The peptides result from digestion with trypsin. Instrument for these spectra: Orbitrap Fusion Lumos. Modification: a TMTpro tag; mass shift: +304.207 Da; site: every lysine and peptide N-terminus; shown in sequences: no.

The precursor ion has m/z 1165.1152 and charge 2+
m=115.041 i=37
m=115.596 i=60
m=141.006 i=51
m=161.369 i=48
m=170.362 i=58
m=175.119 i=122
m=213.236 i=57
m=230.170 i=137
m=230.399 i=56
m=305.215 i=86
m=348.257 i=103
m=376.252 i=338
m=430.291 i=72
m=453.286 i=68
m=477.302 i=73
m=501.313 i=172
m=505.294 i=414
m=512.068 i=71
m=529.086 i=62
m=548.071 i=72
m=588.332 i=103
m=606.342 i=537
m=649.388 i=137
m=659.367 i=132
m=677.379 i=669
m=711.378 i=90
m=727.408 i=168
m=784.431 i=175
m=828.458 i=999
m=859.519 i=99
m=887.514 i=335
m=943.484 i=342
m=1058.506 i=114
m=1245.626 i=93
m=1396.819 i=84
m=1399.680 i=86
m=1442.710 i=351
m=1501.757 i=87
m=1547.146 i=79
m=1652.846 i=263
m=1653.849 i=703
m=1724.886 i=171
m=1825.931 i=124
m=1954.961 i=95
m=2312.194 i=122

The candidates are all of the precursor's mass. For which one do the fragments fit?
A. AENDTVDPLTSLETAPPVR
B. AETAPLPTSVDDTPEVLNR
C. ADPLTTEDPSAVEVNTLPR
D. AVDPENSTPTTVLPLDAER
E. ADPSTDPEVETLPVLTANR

B, peptide AETAPLPTSVDDTPEVLNR.

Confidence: 99%
Annotation: y7+ 828.458, b4+ 677.379, b3+ 606.342, b2+ 505.294, y13+ 1442.710, y8+ 943.484, b1+ 376.252, b6+ 887.514, y15+ 1652.846, y4+ 501.313, y6+ 727.408, a4+ 649.388, b4-H2O+ 659.367, y1+ 175.119, y9+ 1058.506, a1+ 348.257, b3-H2O+ 588.332, a6+ 859.519, b12+ 1501.757, whole tag 305.215, a2+ 477.302